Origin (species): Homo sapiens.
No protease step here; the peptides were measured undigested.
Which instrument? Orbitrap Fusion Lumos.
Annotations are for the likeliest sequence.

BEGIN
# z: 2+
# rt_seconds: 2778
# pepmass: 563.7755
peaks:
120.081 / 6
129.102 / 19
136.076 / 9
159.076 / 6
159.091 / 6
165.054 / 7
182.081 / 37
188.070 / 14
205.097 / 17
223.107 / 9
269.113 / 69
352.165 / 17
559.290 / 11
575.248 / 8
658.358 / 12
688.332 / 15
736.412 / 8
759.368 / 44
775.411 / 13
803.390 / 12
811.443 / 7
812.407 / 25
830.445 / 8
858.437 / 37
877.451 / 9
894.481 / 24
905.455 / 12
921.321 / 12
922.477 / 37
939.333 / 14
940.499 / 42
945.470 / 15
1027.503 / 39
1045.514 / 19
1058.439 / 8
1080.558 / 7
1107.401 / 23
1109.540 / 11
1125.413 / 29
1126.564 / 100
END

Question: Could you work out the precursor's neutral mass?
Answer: It comes to 1125.536 Da, via (m/z − 1.00728) × 2.

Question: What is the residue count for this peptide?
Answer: 10 residues in total.

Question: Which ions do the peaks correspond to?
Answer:
182.081 → y1 +Y
269.113 → y2 +S
575.248 → b5
688.332 → b6 +I
759.368 → b7 +A
858.437 → b8 +V
945.470 → b9 +S
830.445 → a8
136.076 → immonium Y

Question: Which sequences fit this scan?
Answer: AEKMDIAVSY
Confidence in the match: 99%
Also possible: n/a

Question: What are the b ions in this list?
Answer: b5, b6, b7, b8 and b9.

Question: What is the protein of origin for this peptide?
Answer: Bromodomain-containing protein 8 (BRD8, Q9H0E9), residues 397 to 406.

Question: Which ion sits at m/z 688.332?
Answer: You are looking at b6 at m/z 688.332, which corresponds to the first 6 residues (AEKMDI), charge 1+.